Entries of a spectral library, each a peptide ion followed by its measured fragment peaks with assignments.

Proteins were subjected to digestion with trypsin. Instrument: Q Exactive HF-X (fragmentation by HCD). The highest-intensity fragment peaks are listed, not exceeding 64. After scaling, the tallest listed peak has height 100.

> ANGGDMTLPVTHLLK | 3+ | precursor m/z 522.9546
#1 104.054 → 6 = imm M
#2 110.073 → 6 = imm H
#3 120.082 → 22
#4 129.104 → 16 = y1-H2O
#5 130.088 → 7 = y1-NH3
#6 136.078 → 8
#7 141.068 → 18
#8 147.115 → 16 = y1
#9 157.135 → 8
#10 158.095 → 5 = a2
#11 169.063 → 17 = b2-NH3
#12 169.136 → 14 = internal PV-CO
#13 175.121 → 11
#14 185.131 → 5
#15 185.167 → 7
#16 186.090 → 20 = b2
#17 187.111 → 7
#18 187.147 → 11 = y3^2+
#19 191.121 → 7
#20 197.131 → 10 = internal PV
#21 200.142 → 5
#22 201.127 → 8 = internal VT
#23 215.088 → 4 = internal MT-H2O
#24 215.143 → 6 = internal TL
#25 219.117 → 11
#26 230.080 → 8 = internal GGD
#27 233.100 → 5 = internal MT
#28 255.113 → 8
#29 260.202 → 6 = y2
#30 283.108 → 7 = b4-NH3
#31 285.125 → 4
#32 290.154 → 10
#33 300.947 → 6
#34 352.201 → 6 = internal THL
#35 380.128 → 5
#36 398.135 → 8 = b5-NH3
#37 404.263 → 53 = y7^2+
#38 416.730 → 6
#39 435.237 → 8
#40 460.808 → 5 = y8^2+
#41 481.178 → 5
#42 505.122 → 5
#43 510.347 → 8 = y4
#44 516.322 → 5
#45 520.335 → 4
#46 545.312 → 13
#47 548.326 → 21 = internal PVTHL
#48 611.395 → 21 = y5
#49 612.216 → 8
#50 617.365 → 7
#51 629.243 → 6 = b7-H2O
#52 630.237 → 6
#53 644.383 → 15
#54 661.413 → 15 = internal PVTHLL
#55 680.331 → 5
#56 701.445 → 7
#57 710.471 → 10 = y6
#58 757.471 → 6
#59 807.519 → 100 = y7
#60 828.509 → 13
#61 831.506 → 6
#62 832.454 → 5
#63 920.609 → 12 = y8
#64 1021.658 → 8 = y9
Estimated confidence: firm, 99%

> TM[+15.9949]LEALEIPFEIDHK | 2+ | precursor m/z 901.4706
#1 120.083 → 11 = imm F
#2 129.104 → 12 = y1-H2O
#3 136.078 → 16
#4 147.115 → 12 = y1
#5 150.057 → 7
#6 157.099 → 8
#7 157.135 → 8 = internal AL-CO
#8 185.094 → 7 = b2-CH4SO
#9 185.131 → 20 = internal AL
#10 214.056 → 24
#11 214.122 → 9
#12 244.169 → 22
#13 249.094 → 77 = b2
#14 256.169 → 17
#15 261.128 → 6 = internal M[+15.9949]L
#16 266.163 → 7 = y2-H2O
#17 284.175 → 23 = y2
#18 285.159 → 16
#19 300.934 → 11
#20 314.176 → 12 = internal LEA
#21 327.207 → 13
#22 362.179 → 31 = b3
#23 399.200 → 8 = y3
#24 427.221 → 7 = b4-CH4SO
#25 473.210 → 7 = b4-H2O
#26 491.222 → 23 = b4
#27 498.260 → 7 = b5-CH4SO
#28 505.243 → 8
#29 512.290 → 9 = y4
#30 544.248 → 11 = b5-H2O
#31 547.296 → 9
#32 562.260 → 19 = b5
#33 602.289 → 14 = internal PFEID
#34 611.343 → 7
#35 618.331 → 17
#36 647.346 → 8 = y11-H2O^2+
#37 657.333 → 8 = b6-H2O
#38 675.351 → 13 = b6
#39 714.373 → 8
#40 715.365 → 7
#41 739.342 → 6
#42 740.376 → 7
#43 786.373 → 7 = b7-H2O
#44 804.394 → 17 = b7
#45 821.467 → 25
#46 827.460 → 13
#47 867.448 → 12 = y7-H2O
#48 885.455 → 100 = y7
#49 917.478 → 9 = b8
#50 925.483 → 7
#51 998.542 → 30 = y8
#52 1069.627 → 8
#53 1070.623 → 42
#54 1109.570 → 10 = y9-H2O
#55 1127.588 → 36 = y9
#56 1183.732 → 10
#57 1184.689 → 7
#58 1240.671 → 32 = y10
#59 1311.714 → 29 = y11
#60 1312.701 → 10
#61 1403.796 → 12
#62 1440.748 → 17 = y12
#63 1441.732 → 8
#64 1553.842 → 16 = y13
Estimated confidence: firm, 99%